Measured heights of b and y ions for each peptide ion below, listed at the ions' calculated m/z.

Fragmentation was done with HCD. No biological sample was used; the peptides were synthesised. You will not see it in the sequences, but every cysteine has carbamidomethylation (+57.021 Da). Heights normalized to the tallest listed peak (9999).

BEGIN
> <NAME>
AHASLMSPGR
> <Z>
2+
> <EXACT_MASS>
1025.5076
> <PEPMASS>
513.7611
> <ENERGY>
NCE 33
Ion m/z	I	Ion
175.119	700	y1
209.103	9799	b2
280.140	2800	b3
329.193	600	y3
367.172	500	b4
416.225	1000	y4
478.243	2900	y9++
480.257	300	b5
547.266	1800	y5
611.297	200	b6
660.350	1300	y6
698.329	100	b7
747.382	5497	y7
818.419	9999	y8
END

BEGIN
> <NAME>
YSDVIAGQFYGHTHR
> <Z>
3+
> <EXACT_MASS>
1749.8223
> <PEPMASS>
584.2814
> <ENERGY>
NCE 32
Ion m/z	I	Ion
175.119	2199	y1
207.116	100	y3++
251.103	2800	b2
304.157	200	y5++
312.178	1400	y2
366.130	6000	b3
385.688	500	y6++
413.226	1899	y3
459.222	1200	y7++
465.198	1300	b4
523.252	600	y8++
550.284	1600	y4
551.763	5297	y9++
578.282	1500	b5
587.281	9999	y10++
607.306	4199	y5
643.823	8398	y11++
649.319	200	b6
693.357	1899	y12++
750.871	3798	y13++
770.369	3798	y6
794.387	3200	y14++
917.438	3300	y7
1045.496	700	y8
1102.518	2600	y9
1173.555	2500	y10
1286.639	400	y11
END

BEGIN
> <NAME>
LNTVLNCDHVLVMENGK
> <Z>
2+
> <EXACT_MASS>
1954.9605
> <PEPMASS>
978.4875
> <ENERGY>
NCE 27
Ion m/z	I	Ion
318.177	6000	y3
329.182	3999	b3
447.220	3999	y4
578.260	9999	y5
677.329	3999	y6
790.413	6000	y7
END